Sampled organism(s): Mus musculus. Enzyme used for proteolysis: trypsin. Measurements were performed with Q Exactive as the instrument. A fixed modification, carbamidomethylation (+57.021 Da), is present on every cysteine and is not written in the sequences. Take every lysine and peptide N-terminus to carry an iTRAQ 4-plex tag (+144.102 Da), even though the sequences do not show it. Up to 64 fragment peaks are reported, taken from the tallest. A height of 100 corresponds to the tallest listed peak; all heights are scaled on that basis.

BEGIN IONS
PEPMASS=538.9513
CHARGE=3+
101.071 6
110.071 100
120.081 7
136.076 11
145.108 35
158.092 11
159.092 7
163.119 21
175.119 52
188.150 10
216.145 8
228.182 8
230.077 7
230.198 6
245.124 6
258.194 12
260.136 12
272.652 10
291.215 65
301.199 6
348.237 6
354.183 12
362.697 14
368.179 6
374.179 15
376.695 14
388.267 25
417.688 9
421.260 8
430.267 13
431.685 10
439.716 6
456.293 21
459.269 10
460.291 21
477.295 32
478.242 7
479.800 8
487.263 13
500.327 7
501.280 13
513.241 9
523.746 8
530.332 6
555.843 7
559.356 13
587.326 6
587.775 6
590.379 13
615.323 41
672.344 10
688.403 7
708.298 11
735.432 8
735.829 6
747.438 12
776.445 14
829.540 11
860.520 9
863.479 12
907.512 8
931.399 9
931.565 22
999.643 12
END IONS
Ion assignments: 110.071 = imm(H), 145.108 = whole tag, 159.092 = imm(W), 230.198 = a1, 258.194 = b1, 291.215 = y1, 368.179 = b5-NH3^2, 376.695 = b5^2, 439.716 = b7-H2O^2, 477.295 = y2, 501.280 = b3, 513.241 = b8^2, 587.326 = a4, 590.379 = y3, 615.323 = b4, 776.445 = y5, 863.479 = y6
Suggested sequence: LNENHSGELWK
Certainty: 99%
PTMs: only the fixed ones | Chemical formula: C66[13C]6H111N19[15N]2O21 | Calculated monoisotopic mass: 1613.8405 Da | Precursor mass error: -5.2 ppm | Bond coverage: 8 of 10 | Source protein: Scaffold protein ILK (Ilk, O55222) | Position in protein: 199-209 | Neutral mass: 1613.832 Da | Order taken from the database: N2-E3, G7-E8